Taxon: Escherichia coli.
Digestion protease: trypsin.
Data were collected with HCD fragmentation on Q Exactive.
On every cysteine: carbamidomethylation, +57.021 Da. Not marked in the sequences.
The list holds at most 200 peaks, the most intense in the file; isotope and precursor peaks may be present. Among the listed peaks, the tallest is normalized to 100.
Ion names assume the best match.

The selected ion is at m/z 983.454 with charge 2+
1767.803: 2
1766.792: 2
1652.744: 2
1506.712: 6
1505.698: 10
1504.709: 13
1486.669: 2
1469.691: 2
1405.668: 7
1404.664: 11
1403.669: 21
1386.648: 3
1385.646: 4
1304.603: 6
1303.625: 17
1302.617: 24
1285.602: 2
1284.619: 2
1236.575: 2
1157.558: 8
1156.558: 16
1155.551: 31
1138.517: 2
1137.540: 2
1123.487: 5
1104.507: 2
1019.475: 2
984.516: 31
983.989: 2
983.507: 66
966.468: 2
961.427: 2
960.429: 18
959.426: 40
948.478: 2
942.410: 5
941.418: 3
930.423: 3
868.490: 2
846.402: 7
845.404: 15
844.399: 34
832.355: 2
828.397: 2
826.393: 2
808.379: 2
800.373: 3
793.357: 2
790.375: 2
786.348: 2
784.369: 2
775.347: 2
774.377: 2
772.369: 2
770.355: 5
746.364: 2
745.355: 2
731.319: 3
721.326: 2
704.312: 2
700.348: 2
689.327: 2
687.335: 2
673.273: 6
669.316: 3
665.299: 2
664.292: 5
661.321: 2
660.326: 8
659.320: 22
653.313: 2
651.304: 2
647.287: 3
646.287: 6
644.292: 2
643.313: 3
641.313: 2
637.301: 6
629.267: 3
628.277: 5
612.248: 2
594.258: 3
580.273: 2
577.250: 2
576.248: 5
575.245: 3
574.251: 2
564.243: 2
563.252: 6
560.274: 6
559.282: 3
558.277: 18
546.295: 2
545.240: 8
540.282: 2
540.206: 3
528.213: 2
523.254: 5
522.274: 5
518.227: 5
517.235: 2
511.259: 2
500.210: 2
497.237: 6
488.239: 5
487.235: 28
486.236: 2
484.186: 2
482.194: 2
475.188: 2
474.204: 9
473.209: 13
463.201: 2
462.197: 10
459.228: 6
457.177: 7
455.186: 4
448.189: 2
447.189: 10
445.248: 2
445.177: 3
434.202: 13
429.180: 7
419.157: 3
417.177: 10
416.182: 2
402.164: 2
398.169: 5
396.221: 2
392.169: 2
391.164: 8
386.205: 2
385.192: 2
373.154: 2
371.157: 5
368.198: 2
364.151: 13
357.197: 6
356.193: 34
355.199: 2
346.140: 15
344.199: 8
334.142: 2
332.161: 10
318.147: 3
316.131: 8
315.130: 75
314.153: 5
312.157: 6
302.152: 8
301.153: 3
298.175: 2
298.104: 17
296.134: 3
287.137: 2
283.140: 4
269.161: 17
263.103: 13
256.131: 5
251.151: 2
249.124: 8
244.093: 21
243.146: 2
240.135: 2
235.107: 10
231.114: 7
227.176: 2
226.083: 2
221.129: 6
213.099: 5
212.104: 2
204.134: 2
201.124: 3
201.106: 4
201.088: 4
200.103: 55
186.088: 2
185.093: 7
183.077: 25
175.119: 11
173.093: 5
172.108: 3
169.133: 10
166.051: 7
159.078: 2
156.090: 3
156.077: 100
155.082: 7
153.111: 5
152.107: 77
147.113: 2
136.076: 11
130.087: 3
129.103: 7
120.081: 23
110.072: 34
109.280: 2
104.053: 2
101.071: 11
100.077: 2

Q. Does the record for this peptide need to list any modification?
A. Yes. Modification list: crotonylation on K8.

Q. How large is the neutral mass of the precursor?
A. In daltons, 1964.893, from (m/z − 1.00728) × 2.

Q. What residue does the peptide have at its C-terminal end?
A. H = histidine.

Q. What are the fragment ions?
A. 156.077 [y1 +H] | 269.161 [y2 +I] | 356.193 [y3 +S] | 487.235 [y4 +M] | 558.277 [y5 +A] | 659.320 [y6 +T] | 844.399 [y8 +GQ] | 959.426 [y9 +D] | 1155.551 [y10 +K(cr)] | 1302.617 [y11 +F] | 1403.669 [y12 +T] | 1504.709 [y13 +T] | 826.393 [y14²⁺ +F] | 1766.792 [y15 +D] | 200.103 [b2 +AQ] | 315.130 [b3 +D] | 462.197 [b4 +F] | 563.252 [b5 +T] | 664.292 [b6 +T] | 251.151 [y2-H2O] | 641.313 [y6-H2O] | 770.355 [y7-NH3] | 941.418 [y9-H2O] | 942.410 [y9-NH3] | 1137.540 [y10-H2O] | 1138.517 [y10-NH3] | 1284.619 [y11-H2O] | 1285.602 [y11-NH3] | 1385.646 [y12-H2O] | 183.077 [b2-NH3] | 298.104 [b3-NH3] | 445.177 [b4-NH3] | 545.240 [b5-H2O] | 646.287 [b6-H2O] | 793.357 [b7-H2O] | 1104.507 [b9-H2O] | 172.108 [a2] | 287.137 [a3] | 434.202 [a4] | 155.082 [TA-H2O internal] | 173.093 [TA internal] | 186.088 [GQ internal] | 201.124 [SI internal] | 221.129 [FT-CO internal] | 231.114 [FT-H2O internal] | 235.107 [DF-CO internal] | 244.093 [QD internal] | 249.124 [FT internal] | 263.103 [DF internal] | 283.140 [QTA-H2O internal] | 301.153 [QTA internal] | 312.157 [K(cr)D internal] | 314.153 [MSI-H2O internal] | 332.161 [MSI internal] | 344.199 [FK(cr) internal] | 346.140 [DFT-H2O internal] | 364.151 [DFT internal] | 391.164 [QDF internal] | 402.164 [DGQT internal] | 445.248 [TFK(cr) internal] | 459.228 [FK(cr)D internal] | 497.237 [FTTF internal] | 546.295 [TTFK(cr) internal] | 560.274 [TFK(cr)D internal] | 101.071 [immonium Q] | 104.053 [immonium M] | 110.072 [immonium H] | 120.081 [immonium F] | 201.106 [b2 isotope] | 316.131 [b3 isotope] | 357.197 [y3 isotope] | 392.169 [QDF internal isotope] | 463.201 [b4 isotope] | 488.239 [y4 isotope] | 559.282 [y5 isotope] | 647.287 [b6-H2O isotope] | 660.326 [y6 isotope] | 665.299 [b6 isotope] | 845.404 [y8 isotope] | 846.402 [y8 2nd isotope] | 960.429 [y9 isotope] | 961.427 [y9 2nd isotope] | 1156.558 [y10 isotope] | 1157.558 [y10 2nd isotope] | 1303.625 [y11 isotope] | 1386.648 [y12-H2O isotope] | 1404.664 [y12 isotope] | 1405.668 [y12 2nd isotope] | 1767.803 [y15 isotope]

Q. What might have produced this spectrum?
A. AQDFTTFK(cr)DGQTAMSIH
Est. probability: 90%
Could also be: nothing close